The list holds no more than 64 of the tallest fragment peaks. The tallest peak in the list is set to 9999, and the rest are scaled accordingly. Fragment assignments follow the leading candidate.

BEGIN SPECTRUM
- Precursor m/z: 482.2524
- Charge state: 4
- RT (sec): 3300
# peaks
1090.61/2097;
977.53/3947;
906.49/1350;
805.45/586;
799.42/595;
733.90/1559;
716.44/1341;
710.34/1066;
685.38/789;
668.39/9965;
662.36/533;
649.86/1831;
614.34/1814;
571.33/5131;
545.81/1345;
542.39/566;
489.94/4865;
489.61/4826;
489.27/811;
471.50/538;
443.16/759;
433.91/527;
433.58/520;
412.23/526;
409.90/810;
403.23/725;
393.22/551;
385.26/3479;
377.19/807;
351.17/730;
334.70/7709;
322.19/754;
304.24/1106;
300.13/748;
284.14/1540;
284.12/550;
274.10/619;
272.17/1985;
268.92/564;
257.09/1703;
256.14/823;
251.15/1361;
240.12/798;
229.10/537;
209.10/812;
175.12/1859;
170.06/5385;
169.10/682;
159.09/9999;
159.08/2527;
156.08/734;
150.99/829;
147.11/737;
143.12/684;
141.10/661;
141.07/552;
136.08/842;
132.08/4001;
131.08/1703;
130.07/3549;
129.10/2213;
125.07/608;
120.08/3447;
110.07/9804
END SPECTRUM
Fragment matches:
175.12 → y1 +R
272.17 → y2 +P
385.26 → y3 +L
571.33 → y4 +W
668.39 → y5 +P
334.70 → y5 2+
805.45 → y6 +H
403.23 → y6 2+
906.49 → y7 +T
977.53 → y8 +A
489.27 → y8 2+
1090.61 → y9 +L
545.81 → y9 2+
614.34 → y10 2+ +H
409.90 → y10 3+
649.86 → y11 2+ +A
433.58 → y11 3+
685.38 → y12 2+ +A
733.90 → y13 2+ +P
489.61 → y13 3+
131.08 → int SA-CO
141.07 → int SA-H2O
141.10 → int PA-CO
159.08 → int SA
169.10 → int PA
209.10 → int AH
251.15 → int HL
256.14 → int PW-CO
274.10 → int SAD
284.12 → int ADP
284.14 → int PW
322.19 → int AHL
377.19 → int PAAH
393.22 → int AAHL
110.07 → immonium H
159.09 → immonium W
433.91 → y11 3+ isotope
489.94 → y13 3+ isotope
Candidate peptides:
- WSADPAAHLATHPWLPR - 0.99
PTMs: none
Molecular formula: C90H128N26O22
Intensity explained: 72%
Backbone bonds with an ion: 13 of 16
Taxon: Homo sapiens
Observed mass: 1924.980 Da

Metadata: organism=Homo sapiens. Digest: trypsin. Fragmented by HCD.